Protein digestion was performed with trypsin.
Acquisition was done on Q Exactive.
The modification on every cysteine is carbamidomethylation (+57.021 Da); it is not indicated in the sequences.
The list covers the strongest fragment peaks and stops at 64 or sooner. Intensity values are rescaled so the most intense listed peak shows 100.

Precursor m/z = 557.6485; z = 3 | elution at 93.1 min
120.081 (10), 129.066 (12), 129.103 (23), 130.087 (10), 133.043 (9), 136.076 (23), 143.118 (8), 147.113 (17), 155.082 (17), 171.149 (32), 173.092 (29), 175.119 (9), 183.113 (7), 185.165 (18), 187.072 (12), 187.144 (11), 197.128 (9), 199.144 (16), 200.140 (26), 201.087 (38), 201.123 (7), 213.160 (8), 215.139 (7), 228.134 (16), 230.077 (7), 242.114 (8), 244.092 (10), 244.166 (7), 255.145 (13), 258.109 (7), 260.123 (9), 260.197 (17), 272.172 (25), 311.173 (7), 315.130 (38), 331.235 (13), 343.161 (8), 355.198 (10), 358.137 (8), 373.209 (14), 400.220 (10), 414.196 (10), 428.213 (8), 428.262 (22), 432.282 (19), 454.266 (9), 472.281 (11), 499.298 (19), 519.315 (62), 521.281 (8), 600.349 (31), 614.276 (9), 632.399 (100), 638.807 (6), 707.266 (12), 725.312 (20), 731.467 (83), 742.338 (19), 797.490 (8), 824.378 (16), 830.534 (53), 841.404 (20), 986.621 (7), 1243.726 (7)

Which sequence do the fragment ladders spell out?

The precursor has m/z 557.6485 and charge 3+, which gives a neutral mass of 1669.924 Da.

y series from the C-terminal end, starting value H2O + H+ (19.018):
y1 147.113: +128.095 = K
y2 260.197: +113.084 = L/I
y3 331.235: +71.038 = A
y4 432.282: +101.047 = T
y5 519.315: +87.033 = S
y6 632.399: +113.084 = L/I
y7 731.467: +99.068 = V
y8 830.534: +99.067 = V
y? 986.621: +156.087 = possibly R, or G + V
y? 1243.726: +257.105 = possibly A + W, or E + Q
How far from the last y ion to MH+? 427.20 = a stretch that the mass alone does not identify

The b series is read from the N-terminus and starts from a proton (1.007):
b2 201.087: +200.080 = possibly A + E
b3 315.130: +114.043 = N
b4 428.213: +113.083 = L/I
b? 614.276: +186.063 = possibly W, or A + D, or E + G
b? 742.338: +128.062 = possibly Q, or A + G
b? 841.404: +99.066 = V

From b 614.276, y 986.621 and the neutral mass: 71.04 = A
From b 742.338, y 986.621 and the neutral mass: 57.02 = G

These singly charged ions give only part of the sequence: [gap 200.080]NL[gap 186.063]AGVVVLSTALK. I and L are not distinguished.

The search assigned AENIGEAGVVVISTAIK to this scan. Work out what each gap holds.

- AE: calculated 200.080, observed 200.080
- GE: calculated 186.064, observed 186.063
Total: 1669.925 Da calculated, 1669.924 Da from the precursor.

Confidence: high, 99%
Explained peaks: internal-AG = 129.066, y1-H2O+ = 129.103, y1-NH3+ = 130.087, y1+ = 147.113, internal-VV-CO = 171.149, a2+ = 173.092, internal-IS-H2O = 183.113, internal-VI-CO = 185.165, internal-GE = 187.072, internal-VV = 199.144, internal-NI-CO = 200.140, b2+ = 201.087, internal-IS = 201.123, internal-VI = 213.160, internal-NI = 228.134, internal-STA-H2O = 242.114, internal-EN = 244.092, internal-GEA = 258.109, internal-STA = 260.123, y2+ = 260.197, b3+ = 315.130, y3+ = 331.235, internal-ISTA = 373.209, a4+ = 400.220, internal-ENIG = 414.196, b4+ = 428.213, y4+ = 432.282, y5+ = 519.315, b6+ = 614.276, y6+ = 632.399, b8-NH3+ = 725.312, y7+ = 731.467, b8+ = 742.338, b9-NH3+ = 824.378, y8+ = 830.534, b9+ = 841.404, y10+ = 986.621, y13+ = 1243.726